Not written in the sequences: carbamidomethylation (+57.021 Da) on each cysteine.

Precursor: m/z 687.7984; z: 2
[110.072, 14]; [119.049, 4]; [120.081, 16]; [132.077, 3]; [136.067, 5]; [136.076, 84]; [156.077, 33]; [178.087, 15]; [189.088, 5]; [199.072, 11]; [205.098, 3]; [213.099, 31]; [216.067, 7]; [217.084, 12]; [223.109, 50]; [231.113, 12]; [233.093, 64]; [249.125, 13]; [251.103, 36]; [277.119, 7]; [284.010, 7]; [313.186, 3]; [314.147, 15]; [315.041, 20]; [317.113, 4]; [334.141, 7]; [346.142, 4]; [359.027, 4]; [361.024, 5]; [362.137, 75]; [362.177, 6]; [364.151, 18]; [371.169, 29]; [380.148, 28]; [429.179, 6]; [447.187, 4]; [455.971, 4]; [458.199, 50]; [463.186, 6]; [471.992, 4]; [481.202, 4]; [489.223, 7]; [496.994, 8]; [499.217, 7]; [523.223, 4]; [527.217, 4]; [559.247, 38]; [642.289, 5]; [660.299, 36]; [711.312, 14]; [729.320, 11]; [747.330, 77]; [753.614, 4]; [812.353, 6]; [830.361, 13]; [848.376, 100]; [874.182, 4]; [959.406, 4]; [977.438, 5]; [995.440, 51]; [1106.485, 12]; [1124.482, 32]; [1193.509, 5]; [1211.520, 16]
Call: YSEFTSTTSGTGH, very strong
Molecular formula: C58H83N15O24 | Theoretical neutral mass: 1373.5735 Da | Mass error: +6.3 ppm | Intensity explained: 86% | Protein's organism: Homo sapiens | Measured neutral mass: 1373.582 Da | Order taken from the database: none
Labelled peaks: immonium H at 110.07; immonium F at 120.08; immonium Y at 136.08; y1 at 156.08; internal TS at 189.09; internal SE-H2O at 199.07; y2 at 213.10; internal SE at 217.08; a2 at 223.11; internal FT-H2O at 231.11; b2-H2O at 233.09; internal FT at 249.13; b2 at 251.10; internal EF at 277.12; y3 at 314.15; internal SEF-H2O at 346.14; b3-H2O at 362.14; internal SEF at 364.15; y4 at 371.17; b3 at 380.15; y5 at 458.20; y10-H2O^2+ at 489.22; a4 at 499.22; b4 at 527.22; y6 at 559.25; y7-H2O at 642.29; y7 at 660.30; y8-H2O at 729.32; y8 at 747.33; y9-H2O at 830.36; y9 at 848.38; y10-H2O at 977.44; y10 at 995.44; y11-H2O at 1106.49; y11 at 1124.48; y12-H2O at 1193.51; y12 at 1211.52

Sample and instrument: Biological source: Homo sapiens. Fragmentation was done with HCD.